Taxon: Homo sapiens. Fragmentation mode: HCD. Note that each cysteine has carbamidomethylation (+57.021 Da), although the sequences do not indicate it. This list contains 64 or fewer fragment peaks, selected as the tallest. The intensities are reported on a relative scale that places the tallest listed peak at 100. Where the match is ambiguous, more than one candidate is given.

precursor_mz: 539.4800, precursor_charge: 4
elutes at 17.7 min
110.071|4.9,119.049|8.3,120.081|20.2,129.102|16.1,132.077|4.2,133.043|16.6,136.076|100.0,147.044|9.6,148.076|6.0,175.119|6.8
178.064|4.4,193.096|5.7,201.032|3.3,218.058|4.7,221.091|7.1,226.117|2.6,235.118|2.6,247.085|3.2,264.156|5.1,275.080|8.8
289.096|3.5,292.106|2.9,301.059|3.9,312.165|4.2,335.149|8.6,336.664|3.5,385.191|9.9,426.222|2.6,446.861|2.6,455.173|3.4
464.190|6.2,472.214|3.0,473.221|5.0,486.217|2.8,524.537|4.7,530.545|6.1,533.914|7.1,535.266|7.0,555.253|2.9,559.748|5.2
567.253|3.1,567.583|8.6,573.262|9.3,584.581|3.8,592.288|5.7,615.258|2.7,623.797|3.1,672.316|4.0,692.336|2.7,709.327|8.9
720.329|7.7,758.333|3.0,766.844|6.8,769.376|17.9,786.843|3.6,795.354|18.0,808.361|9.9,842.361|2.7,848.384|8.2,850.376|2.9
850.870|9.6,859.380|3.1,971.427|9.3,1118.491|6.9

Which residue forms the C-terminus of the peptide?
The residue is arginine (R).

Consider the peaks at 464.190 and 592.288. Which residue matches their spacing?
Difference 128.098, in line with lysine (K) (residue mass 128.095).

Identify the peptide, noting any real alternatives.
1. YGGCQGN(+0.98)GNKFYSEKECR (98%)

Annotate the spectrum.
120.081 = Imm-F, 133.043 = Imm-C(cam), 136.076 = Imm-Y, 175.119 = y1, 193.096 = a2, 218.058 = int(GC), 221.091 = b2, 275.080 = int(GGC), 289.096 = int(CQ), 335.149 = y2, 464.190 = y3, 473.221 = y11(3+), 486.217 = y7(2+), 559.748 = y8(2+), 573.262 = y14(3+), 592.288 = y4, 623.797 = y9(2+), 672.316 = y10-NH3(2+), 709.327 = y11(2+), 758.333 = y12-NH3(2+), 766.844 = y12(2+), 786.843 = y13-NH3(2+), 795.354 = y13(2+), 808.361 = y6, 850.376 = y14-H2O(2+), 850.870 = y14-NH3(2+), 859.380 = y14(2+), 971.427 = y7, 1118.491 = y8

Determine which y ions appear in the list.
y1, y2, y3, y4, y6, y7, y8, y9, y11, y12, y13 and y14.